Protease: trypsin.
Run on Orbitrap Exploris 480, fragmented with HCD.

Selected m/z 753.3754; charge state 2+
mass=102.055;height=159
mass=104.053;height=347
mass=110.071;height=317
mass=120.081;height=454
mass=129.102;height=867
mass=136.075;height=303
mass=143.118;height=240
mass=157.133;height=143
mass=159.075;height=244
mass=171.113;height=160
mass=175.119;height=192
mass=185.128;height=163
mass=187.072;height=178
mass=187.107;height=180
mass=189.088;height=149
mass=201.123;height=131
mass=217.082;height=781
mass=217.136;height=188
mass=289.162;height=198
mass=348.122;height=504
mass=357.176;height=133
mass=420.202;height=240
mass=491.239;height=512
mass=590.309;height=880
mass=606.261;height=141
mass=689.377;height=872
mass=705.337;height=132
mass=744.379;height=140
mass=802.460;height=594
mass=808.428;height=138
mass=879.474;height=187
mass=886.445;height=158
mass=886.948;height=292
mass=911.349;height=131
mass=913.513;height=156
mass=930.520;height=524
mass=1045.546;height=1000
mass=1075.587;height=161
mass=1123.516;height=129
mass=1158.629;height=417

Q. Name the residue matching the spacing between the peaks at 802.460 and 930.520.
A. Taking the difference yields 128.060, in agreement with glutamine (Q), residue mass 128.059.

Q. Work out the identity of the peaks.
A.
ion	m/z
y1	175.119
y3	289.162
y4	420.202
y5	491.239
y6	590.309
y7	689.377
y8	802.460
y9	930.520
y10	1045.546
y11	1158.629
b2	217.082
b3	348.122
a2	189.088
internal VA-CO	143.118
internal VA	171.113
internal LDQ	357.176
Imm-E	102.055
Imm-M	104.053

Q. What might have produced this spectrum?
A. SEMLDQLVVAMGGR (almost certain, 99%)